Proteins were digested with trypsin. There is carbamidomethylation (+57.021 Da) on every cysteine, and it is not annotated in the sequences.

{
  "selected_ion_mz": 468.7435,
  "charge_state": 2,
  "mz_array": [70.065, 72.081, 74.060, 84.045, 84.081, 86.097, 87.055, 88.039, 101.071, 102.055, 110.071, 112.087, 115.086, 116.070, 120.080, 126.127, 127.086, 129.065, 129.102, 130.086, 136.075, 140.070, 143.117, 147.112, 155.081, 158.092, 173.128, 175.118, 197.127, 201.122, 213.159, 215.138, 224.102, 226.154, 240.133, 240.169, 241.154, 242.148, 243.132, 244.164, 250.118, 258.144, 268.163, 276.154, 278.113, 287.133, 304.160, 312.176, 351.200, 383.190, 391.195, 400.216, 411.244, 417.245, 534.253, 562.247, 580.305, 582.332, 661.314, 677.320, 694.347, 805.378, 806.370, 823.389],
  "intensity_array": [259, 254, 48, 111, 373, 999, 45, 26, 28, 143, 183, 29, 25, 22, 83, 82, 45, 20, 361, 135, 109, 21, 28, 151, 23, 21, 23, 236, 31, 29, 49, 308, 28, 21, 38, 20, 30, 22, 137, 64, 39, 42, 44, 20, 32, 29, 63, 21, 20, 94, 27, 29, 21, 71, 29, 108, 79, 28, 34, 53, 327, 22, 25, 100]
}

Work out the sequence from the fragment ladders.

The precursor's neutral mass is 935.472 Da, given m/z 468.7435 and charge 2+.

y series read C-terminus first; origin at water plus a proton (19.018):
y1 175.118: +156.100 = R
y2 304.160: +129.042 = E
y3 417.245: +113.085 = L/I
y4 580.305: +163.060 = Y
y5 694.347: +114.042 = N
y6 823.389: +129.042 = E
Last y ion to whole peptide (MH+): 113.09 = L/I

Matched to LENYIER, 935.471 Da calc. The masses do not tell L from I, so that choice is not read from the ladders.

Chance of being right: 0.99
Annotated peaks:
Imm-E-H2O 84.045
Imm-L/I 86.097
Imm-N 87.055
Imm-E 102.055
Imm-R-NH3 112.087
Imm-Y 136.075
y1-NH3 158.092
y1 175.118
a2 215.138
b2 243.132
NY-CO internal 250.118
NY internal 278.113
y2-NH3 287.133
y2 304.160
NYI internal 391.195
y3-NH3 400.216
y3 417.245
y4 580.305
y5-NH3 677.320
y5 694.347
y6-H2O 805.378
y6-NH3 806.370
y6 823.389